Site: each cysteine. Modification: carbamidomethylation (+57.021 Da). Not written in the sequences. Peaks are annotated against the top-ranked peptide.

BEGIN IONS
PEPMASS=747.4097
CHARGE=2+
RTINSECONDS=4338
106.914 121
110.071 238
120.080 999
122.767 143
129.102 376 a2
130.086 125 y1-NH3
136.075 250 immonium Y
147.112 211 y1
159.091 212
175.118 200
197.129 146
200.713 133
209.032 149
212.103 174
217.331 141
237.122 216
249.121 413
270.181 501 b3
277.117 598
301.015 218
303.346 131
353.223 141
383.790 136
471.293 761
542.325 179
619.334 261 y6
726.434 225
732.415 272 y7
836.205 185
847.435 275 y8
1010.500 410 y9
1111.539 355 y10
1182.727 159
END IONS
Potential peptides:
1. VGILTYDIGSNTLK, 90%
Mods: none | Theoretical neutral mass: 1492.8137 Da | Share of listed intensity explained: 34% | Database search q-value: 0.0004 | Protein match: Fibronectin type-III domain-containing protein (NITMOv2_3374, A0A0K2GFN6)

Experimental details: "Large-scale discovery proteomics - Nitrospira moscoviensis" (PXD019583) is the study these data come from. The sample is from Nitrospira moscoviensis. Recorded for this sample: run type: fraction series; strain: M-1; genome: NZ_CP011801.1; material: cells; medium: NOB mineral salts medium with nitrite; setting: membrane bioreactor, steady state; extract: soluble protein fraction, high pH reversed-phase fractionated; fraction: high pH fraction 8. The peptides come from proteins digested with trypsin. The instrument in this experiment was Q Exactive.